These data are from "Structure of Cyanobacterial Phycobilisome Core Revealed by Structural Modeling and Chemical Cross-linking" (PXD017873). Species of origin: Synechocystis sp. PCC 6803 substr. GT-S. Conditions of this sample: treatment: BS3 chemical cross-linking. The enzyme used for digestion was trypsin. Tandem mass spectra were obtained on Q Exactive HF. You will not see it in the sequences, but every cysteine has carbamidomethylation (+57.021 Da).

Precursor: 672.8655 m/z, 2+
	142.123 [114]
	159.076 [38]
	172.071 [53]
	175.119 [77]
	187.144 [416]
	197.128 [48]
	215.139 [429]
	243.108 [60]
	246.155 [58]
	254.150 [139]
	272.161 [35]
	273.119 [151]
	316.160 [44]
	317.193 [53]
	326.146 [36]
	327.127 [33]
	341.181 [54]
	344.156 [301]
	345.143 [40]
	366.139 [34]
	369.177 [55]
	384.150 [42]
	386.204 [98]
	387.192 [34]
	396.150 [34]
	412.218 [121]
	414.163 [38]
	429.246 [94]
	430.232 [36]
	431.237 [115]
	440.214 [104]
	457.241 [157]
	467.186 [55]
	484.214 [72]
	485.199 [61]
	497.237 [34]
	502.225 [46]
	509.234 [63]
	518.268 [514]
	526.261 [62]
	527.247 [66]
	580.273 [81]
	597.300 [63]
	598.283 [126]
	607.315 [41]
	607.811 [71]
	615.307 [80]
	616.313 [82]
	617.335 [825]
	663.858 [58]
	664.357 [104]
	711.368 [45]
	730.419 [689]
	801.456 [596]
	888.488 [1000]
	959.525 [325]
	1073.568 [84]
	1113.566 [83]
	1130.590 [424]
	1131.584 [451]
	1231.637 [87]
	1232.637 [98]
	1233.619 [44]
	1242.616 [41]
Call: ITGNASAIVSNAAR (prob. 99%)
Modified residues: none
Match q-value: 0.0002
Organism: Synechocystis sp.
Measured neutral mass: 1343.716 Da
Order taken from the database: none
Ions assigned: internal-TG 159.076 | internal-GN 172.071 | y1+ 175.119 | a2+ 187.144 | b2-H2O+ 197.128 | b2+ 215.139 | internal-GNA 243.108 | y2+ 246.155 | b3-H2O+ 254.150 | b3+ 272.161 | internal-TGN 273.119 | y3+ 317.193 | internal-TGNA 344.156 | b4-NH3+ 369.177 | b4+ 386.204 | a5+ 429.246 | y4+ 431.237 | b5-NH3+ 440.214 | b5+ 457.241 | y5+ 518.268 | b6-H2O+ 526.261 | b6-NH3+ 527.247 | b7-H2O+ 597.300 | b7-NH3+ 598.283 | y13-H2O++ 607.315 | y13-NH3++ 607.811 | b7+ 615.307 | y6+ 617.335 | parent-H2O++ 663.858 | parent-NH3++ 664.357 | b8-NH3+ 711.368 | y7+ 730.419 | y8+ 801.456 | y9+ 888.488 | y10+ 959.525 | y11+ 1073.568 | y12-NH3+ 1113.566 | y12+ 1130.590 | y12+ M+1 1131.584 | y13+ 1231.637 | y13+ M+1 1232.637